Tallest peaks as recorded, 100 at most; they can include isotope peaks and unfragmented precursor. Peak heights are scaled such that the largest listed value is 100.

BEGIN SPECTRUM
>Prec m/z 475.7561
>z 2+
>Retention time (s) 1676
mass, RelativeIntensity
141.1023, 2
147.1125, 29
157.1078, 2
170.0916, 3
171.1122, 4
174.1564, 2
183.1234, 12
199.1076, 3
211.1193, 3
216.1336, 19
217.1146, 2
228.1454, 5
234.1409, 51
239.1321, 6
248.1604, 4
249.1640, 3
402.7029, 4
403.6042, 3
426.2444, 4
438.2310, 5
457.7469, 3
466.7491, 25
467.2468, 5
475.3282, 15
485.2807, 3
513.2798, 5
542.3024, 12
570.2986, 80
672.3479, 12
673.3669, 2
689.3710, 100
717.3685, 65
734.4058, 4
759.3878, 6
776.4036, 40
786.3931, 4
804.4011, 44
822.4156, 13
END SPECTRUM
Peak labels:
- 147.1125: y1
- 171.1122: PT-CO internal
- 199.1076: PT internal
- 211.1193: b2-NH3
- 216.1336: y2-H2O
- 217.1146: y2-NH3
- 228.1454: b2
- 234.1409: y2
- 402.7029: b8^2
- 426.2444: b4
- 438.2310: y4
- 466.7491: precursor-H2O^2
- 467.2468: precursor-H2O^2 iso1
- 485.2807: a5
- 513.2798: b5
- 542.3024: a6
- 570.2986: b6
- 689.3710: a7
- 717.3685: b7
- 776.4036: y8-H2O
- 786.3931: b8-H2O
- 804.4011: b8
Candidate peptides:
* RAPTSGFSK - 99%
Theoretical neutral mass: 949.4981 Da; Precursor error: -0.5 ppm; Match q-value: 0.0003; Measured neutral mass: 949.498 Da

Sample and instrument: Biological source: Arabidopsis thaliana. Digestion: trypsin.